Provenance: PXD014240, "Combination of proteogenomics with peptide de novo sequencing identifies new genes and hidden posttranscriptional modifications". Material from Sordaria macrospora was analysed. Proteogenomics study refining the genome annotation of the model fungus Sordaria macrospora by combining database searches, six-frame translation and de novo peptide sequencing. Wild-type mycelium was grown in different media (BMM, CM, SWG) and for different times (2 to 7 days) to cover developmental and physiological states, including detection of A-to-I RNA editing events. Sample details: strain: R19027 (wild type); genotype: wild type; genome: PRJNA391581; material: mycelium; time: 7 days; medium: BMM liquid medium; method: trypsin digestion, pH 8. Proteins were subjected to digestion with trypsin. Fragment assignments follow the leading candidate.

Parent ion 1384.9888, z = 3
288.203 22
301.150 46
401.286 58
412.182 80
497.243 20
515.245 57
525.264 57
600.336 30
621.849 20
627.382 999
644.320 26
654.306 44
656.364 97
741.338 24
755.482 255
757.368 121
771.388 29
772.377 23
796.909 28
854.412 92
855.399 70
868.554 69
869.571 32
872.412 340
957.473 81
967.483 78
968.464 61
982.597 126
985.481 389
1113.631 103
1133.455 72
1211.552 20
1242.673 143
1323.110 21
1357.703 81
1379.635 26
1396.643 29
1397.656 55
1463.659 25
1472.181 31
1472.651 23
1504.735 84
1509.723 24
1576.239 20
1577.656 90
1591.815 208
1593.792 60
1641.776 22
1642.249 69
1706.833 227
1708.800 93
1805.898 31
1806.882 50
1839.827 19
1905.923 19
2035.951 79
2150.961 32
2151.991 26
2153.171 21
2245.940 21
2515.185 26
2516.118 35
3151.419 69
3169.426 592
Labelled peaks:
- 627.382: y5
- 985.481: b9
- 872.412: b8
- 755.482: y6
- 1706.833: y14
- 1591.815: y13
- 1242.673: y10
- 982.597: y8
- 757.368: b7
- 1113.631: y9
- 1708.800: b16-NH3
- 854.412: b16-H2O 2+
- 1577.656: b28-NH3 2+
- 1357.703: y11
- 412.182: internal PEGQ
- 2035.951: y17
- 967.483: b9-H2O
- 3151.419: y27-NH3
- 868.554: y7
- 968.464: b9-NH3
- 401.286: y3
- 525.264: internal PEGQI
- 515.245: b5
- 301.150: internal DKG
- 654.306: internal PEGQIE
- 1805.898: y15
- 1396.643: b13
- 2515.185: y21
- 1379.635: b13-NH3
- 1509.723: b14
- 288.203: y2
- 1576.239: y27-NH3 2+
- 497.243: b5-H2O
- 621.849: y10 2+
- 1211.552: b11
- 1839.827: b17
Interpretation: (ac)-ATDKGLEDIPEGQIESNYDETVDSFDEMNLKPELLR
Reliability: 0.99
Calculated mass: 4151.9369 Da
Precursor error: +1.9 ppm
From protein: ATP-dependent RNA helicase eIF4A (SMACR_00367, A0A8S8ZRD4)
Location: 2-37
Precursor neutral mass: 4151.945 Da
Order not fixed by the main ion series: A1-G5, L6-E7, P10-E11, G12-Q13, S16-N17, Y18-D19, E20-T21, S24-F25, P32-E33, L35-R36